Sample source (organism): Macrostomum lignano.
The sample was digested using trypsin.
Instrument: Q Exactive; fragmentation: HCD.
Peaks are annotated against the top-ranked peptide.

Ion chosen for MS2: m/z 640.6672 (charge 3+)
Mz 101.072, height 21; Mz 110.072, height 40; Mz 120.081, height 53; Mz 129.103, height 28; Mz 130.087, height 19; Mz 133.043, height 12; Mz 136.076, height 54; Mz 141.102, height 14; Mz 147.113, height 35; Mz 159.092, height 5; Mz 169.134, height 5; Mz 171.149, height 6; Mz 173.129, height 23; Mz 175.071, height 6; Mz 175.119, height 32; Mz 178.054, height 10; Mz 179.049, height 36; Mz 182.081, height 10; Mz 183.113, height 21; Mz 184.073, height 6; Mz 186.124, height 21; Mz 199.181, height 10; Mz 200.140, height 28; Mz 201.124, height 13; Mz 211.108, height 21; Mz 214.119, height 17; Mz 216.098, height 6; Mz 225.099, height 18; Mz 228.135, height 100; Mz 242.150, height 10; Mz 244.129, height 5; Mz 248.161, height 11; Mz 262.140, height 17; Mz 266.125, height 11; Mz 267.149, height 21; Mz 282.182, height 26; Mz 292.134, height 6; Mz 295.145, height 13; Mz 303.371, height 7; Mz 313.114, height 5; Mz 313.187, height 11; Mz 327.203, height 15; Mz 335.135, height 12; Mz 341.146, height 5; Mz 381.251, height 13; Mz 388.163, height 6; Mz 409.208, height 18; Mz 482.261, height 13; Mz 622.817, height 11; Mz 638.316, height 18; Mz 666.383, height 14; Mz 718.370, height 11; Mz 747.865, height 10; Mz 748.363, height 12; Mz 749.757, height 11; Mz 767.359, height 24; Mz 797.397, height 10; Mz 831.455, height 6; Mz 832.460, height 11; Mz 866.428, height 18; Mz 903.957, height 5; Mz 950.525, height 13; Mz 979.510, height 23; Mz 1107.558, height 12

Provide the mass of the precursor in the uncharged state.
In daltons, 1918.980, from (m/z − 1.00728) × 3.

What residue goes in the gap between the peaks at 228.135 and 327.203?
The residue matching the gap of 99.068 is valine (V), residue mass 99.068.

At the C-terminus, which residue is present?
K, that is, lysine.

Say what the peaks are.
147.113 → y1 +K
262.140 → y2 +D
409.208 → y3 +F
638.316 → y5 +TQ
767.359 → y6 +E
866.428 → y7 +V
979.510 → y8 +L
1107.558 → y9 +Q
622.817 → y10^2+ +H
747.865 → y12^2+ +YS
797.397 → y13^2+ +V
903.957 → y15^2+ +NV
228.135 → b2 +IN
327.203 → b3 +V
129.103 → y1-18
130.087 → y1-17
244.129 → y2-18
211.108 → b2-17
200.140 → a2
186.124 → NV-28 internal
214.119 → NV internal
225.099 → SH internal
242.150 → QL internal
266.125 → HQ internal
313.187 → NVV internal
388.163 → YSH internal
101.072 → immonium Q
110.072 → immonium H
120.081 → immonium F
136.076 → immonium Y
748.363 → y12^2+ isotope

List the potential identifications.
* INVVYSHQLVETQFDK [0.99]

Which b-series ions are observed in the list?
b2 and b3.

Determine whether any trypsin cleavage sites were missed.
Zero.

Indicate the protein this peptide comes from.
Translationally-controlled tumor protein homolog (A0A1I8J4X7), residues 67 to 82; number of other genes with the same peptide: 4.

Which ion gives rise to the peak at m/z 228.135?
The m/z 228.135 peak is b2, meaning the first 2 residues (IN), charge 1+.